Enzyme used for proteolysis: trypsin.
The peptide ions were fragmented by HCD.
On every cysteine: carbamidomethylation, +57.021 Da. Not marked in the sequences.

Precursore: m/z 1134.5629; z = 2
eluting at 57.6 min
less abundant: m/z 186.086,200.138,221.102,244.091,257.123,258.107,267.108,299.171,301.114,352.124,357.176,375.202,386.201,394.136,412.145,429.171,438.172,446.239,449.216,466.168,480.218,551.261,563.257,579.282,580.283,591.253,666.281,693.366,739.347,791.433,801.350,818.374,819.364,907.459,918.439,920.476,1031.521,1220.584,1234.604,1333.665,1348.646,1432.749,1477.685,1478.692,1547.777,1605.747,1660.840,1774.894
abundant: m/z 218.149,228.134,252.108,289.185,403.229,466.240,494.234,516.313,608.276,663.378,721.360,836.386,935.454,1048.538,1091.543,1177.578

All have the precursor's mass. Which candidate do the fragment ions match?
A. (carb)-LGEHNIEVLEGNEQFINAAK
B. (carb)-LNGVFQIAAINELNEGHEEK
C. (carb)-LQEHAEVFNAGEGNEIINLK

The answer is A. Tally of matched b and y ions: 21 for A, 0 for B and 1 for C.

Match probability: 99%
Ions assigned: 186.086 [internal NA], 200.138 [y2-H2O], 218.149 [y2], 228.134 [internal NI], 244.091 [internal NE], 252.108 [internal HN], 257.123 [internal NAA], 258.107 [internal EQ], 267.108 [internal EH], 289.185 [y3], 299.171 [internal INA], 301.114 [internal EGN], 357.176 [internal NIE], 375.202 [internal FIN], 386.201 [y4-NH3], 403.229 [y4], 429.171 [internal GNEQ], 438.172 [internal GEHN], 446.239 [internal FINA], 480.218 [b4], 494.234 [internal EHNI], 516.313 [y5], 580.283 [b10-H2O++], 663.378 [y6], 739.347 [b13++], 791.433 [y7], 818.374 [b7-H2O], 819.364 [b7-NH3], 836.386 [b7], 907.459 [a8], 920.476 [y8], 935.454 [b8], 1048.538 [b9], 1091.543 [y10], 1177.578 [b10], 1220.584 [y11], 1234.604 [b11], 1333.665 [y12], 1348.646 [b12], 1432.749 [y13], 1477.685 [b13], 1478.692 [b13 M+1], 1605.747 [b14]